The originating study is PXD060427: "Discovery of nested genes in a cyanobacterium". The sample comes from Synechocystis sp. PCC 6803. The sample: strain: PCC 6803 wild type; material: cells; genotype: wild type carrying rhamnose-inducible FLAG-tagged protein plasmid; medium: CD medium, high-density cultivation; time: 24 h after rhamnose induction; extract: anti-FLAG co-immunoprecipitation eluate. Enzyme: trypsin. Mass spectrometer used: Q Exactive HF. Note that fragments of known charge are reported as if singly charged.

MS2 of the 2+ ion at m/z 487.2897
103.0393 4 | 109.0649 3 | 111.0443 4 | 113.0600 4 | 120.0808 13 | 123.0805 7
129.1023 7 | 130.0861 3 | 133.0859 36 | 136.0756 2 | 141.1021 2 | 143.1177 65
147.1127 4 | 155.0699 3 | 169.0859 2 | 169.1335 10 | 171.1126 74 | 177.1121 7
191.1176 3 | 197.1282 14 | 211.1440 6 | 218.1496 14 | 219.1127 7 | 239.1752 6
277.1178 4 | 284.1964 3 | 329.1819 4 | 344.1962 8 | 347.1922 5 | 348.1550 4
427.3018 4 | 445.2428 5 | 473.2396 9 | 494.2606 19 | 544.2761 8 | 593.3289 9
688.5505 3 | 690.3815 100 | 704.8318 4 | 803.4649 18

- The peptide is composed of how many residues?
  Peptide length = 9 residues.

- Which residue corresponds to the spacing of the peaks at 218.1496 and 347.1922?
  The difference is 129.0426, which corresponds to glutamate (E), residue mass 129.0426.

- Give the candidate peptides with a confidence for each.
  AVLPVFEAK, probability 0.99

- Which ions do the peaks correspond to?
  immonium F at 120.0808; y1-H2O+ at 129.1023; y1-NH3+ at 130.0861; a2+ at 143.1177; y1+ at 147.1127; int PV-CO at 169.1335; b2+ at 171.1126; int PV at 197.1282; int LP at 211.1440; y2+ at 218.1496; int FE at 277.1178; b3+ at 284.1964; y3-H2O+ at 329.1819; int PVF at 344.1962; y3+ at 347.1922; int FEA at 348.1550; int PVFE at 473.2396; y4+ at 494.2606; int PVFEA at 544.2761; y5+ at 593.3289; y6+ at 690.3815; y7+ at 803.4649

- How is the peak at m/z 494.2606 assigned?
  m/z 494.2606 is due to y4+, that is, the last 4 residues (FEAK), charge 1+.

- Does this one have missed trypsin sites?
  It has none.

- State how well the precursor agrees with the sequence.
  Calc. m/z 487.2895, error +0.4 ppm.